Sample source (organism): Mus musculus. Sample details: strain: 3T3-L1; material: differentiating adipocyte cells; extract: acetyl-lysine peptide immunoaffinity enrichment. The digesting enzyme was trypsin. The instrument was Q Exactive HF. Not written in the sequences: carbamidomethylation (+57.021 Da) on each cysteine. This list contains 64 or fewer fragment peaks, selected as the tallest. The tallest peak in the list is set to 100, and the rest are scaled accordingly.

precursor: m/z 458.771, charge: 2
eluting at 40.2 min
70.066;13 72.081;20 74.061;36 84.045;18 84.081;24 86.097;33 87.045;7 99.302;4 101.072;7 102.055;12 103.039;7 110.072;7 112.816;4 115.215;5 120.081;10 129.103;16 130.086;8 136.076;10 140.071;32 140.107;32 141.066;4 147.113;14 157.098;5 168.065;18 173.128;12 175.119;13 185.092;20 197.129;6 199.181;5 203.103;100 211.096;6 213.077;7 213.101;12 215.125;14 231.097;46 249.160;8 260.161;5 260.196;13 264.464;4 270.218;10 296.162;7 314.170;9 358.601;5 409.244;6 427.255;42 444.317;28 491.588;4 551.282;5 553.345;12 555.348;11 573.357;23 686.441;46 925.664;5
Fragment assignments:
74.061 a_1
84.045 E-H2O immonium
84.081 K-NH3 immonium
86.097 L/I immonium
102.055 E immonium
129.103 y_1-H2O
130.086 y_1-NH3
147.113 y_1
203.103 a_2
231.097 b_2
260.196 y_2
296.162 internal EK(+56.03)-H2O
314.170 internal EK(+56.03)
409.244 internal LEK(+56.03)-H2O
427.255 internal LEK(+56.03)
444.317 y_3
555.348 y_4-H2O
573.357 y_4
686.441 y_5
Best hit: TELEK(+56.03)LK (prob. 0.45) or TEIEK(+56.03)IK (prob. 0.45)
Observed mass: 915.527 Da